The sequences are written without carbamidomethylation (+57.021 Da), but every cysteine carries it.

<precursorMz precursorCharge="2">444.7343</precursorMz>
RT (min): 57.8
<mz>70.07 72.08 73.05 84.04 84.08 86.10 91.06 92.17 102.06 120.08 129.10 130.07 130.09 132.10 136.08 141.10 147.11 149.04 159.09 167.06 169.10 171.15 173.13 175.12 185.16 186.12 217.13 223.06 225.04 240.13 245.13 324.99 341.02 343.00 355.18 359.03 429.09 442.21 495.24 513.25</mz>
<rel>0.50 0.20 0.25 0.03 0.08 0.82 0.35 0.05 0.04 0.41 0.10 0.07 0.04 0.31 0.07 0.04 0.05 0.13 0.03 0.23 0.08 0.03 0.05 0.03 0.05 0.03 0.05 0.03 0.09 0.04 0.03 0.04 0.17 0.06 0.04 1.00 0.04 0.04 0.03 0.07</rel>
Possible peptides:
#1 APAWSPFL | very strong
Modifications: none; Chemical formula: C45H61N9O10; Calculated monoisotopic mass: 887.4541 Da; Precursor error: -0.1 ppm; Explained intensity: 43%; Cleavages seen: 4 of 7; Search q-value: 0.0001; Species: Aliivibrio salmonicida; Precursor neutral mass: 887.454 Da; Order not fixed by the main ion series: A1-P2, W4-S5, P6-F7
Peak assignments: {"70.07": "imm P", "86.10": "imm L/I", "120.08": "imm F", "132.10": "y1", "141.10": "a2", "159.09": "imm W", "169.10": "b2", "217.13": "internal-PF-CO", "240.13": "b3", "245.13": "internal-PF", "355.18": "internal-PAW", "442.21": "internal-PAWS", "495.24": "b5-H2O", "513.25": "b5"}

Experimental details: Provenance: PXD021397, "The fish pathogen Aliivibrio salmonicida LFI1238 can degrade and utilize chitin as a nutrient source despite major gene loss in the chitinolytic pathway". In terms of species, the sample is from Aliivibrio salmonicida LFI1238. Experimental condition: strain: LFI1238; medium: minimal medium with 1% beta-chitin as sole carbon source; time: mid-exponential phase. The protein sample was treated with trypsin for digestion. Acquired on Q Exactive with HCD.